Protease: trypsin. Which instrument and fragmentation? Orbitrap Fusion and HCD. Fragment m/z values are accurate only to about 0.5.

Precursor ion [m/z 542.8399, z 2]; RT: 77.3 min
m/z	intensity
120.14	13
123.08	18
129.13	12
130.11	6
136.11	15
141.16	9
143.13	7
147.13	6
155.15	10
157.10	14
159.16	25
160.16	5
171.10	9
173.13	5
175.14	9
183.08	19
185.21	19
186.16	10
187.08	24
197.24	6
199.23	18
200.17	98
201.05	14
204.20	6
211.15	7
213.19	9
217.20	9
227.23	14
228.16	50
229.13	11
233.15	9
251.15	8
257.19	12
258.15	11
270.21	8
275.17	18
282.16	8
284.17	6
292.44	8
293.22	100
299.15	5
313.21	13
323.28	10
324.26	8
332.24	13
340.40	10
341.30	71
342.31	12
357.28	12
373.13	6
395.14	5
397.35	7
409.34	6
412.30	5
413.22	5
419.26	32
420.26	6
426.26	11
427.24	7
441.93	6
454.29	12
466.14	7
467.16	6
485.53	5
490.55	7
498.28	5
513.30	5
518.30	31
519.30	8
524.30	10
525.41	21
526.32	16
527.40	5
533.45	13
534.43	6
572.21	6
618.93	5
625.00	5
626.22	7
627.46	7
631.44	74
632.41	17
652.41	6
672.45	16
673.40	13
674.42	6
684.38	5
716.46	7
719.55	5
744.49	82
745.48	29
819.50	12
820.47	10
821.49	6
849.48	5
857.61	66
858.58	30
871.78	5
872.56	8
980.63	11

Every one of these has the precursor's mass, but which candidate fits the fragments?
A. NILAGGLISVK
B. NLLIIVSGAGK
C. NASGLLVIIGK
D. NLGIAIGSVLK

NLLIIVSGAGK, option B.

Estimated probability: 99%
Peak labels: [(147.13, "y1 +K"), (204.20, "y2 +G"), (275.17, "y3 +A"), (332.24, "y4 +G"), (419.26, "y5 +S"), (518.30, "y6 +V"), (631.44, "y7 +I"), (744.49, "y8 +I"), (857.61, "y9 +L"), (228.16, "b2 +NL"), (341.30, "b3 +L"), (454.29, "b4 +I"), (129.13, "y1-H2O"), (257.19, "y3-H2O"), (211.15, "b2-NH3"), (323.28, "b3-H2O"), (200.17, "a2"), (313.21, "a3"), (426.26, "a4"), (420.26, "y5 M+1"), (519.30, "y6 M+1"), (632.41, "y7 M+1"), (745.48, "y8 M+1"), (858.58, "y9 M+1")]